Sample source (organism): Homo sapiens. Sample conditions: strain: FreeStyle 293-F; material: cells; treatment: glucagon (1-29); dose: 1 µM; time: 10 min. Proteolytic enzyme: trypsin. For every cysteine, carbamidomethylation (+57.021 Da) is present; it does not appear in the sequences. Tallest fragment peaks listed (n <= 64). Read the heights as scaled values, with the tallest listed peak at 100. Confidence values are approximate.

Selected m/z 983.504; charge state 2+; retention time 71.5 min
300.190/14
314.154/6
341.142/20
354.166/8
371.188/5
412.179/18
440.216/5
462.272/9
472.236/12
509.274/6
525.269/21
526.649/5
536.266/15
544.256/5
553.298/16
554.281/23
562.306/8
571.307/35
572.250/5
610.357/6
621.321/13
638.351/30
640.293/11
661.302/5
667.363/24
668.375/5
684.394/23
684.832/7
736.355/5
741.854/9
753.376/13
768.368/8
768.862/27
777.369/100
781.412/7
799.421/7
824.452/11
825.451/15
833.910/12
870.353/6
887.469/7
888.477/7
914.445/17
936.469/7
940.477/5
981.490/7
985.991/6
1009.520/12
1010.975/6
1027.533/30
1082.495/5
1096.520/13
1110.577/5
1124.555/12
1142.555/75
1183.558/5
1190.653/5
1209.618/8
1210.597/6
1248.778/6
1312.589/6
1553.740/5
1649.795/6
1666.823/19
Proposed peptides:
1. QLETVLDDLDPENALLPA | 0.99
PTMs: none
Matched intensity: 50%
Measured neutral mass: 1964.993 Da
Cleavage: one end was not made by the enzyme
Residues whose order the peaks leave open: Q1-E3, P11-A14, L16-A18
Peak assignments:
* 300.19 = y3
* 354.17 = b3-NH3
* 371.19 = b3
* 412.18 = int(PENA)
* 472.24 = b4
* 525.27 = int(PENAL)
* 553.30 = b5-H2O
* 554.28 = b5-NH3
* 571.31 = b5
* 638.35 = int(PENALL)
* 667.36 = b6-NH3
* 684.39 = b6
* 781.41 = b7-H2O
* 799.42 = b7
* 824.45 = y8
* 914.45 = b8
* 1009.52 = b9-H2O
* 1027.53 = b9
* 1124.56 = b10-H2O
* 1142.56 = b10
* 1553.74 = b14
* 1649.80 = b15-NH3
* 1666.82 = b15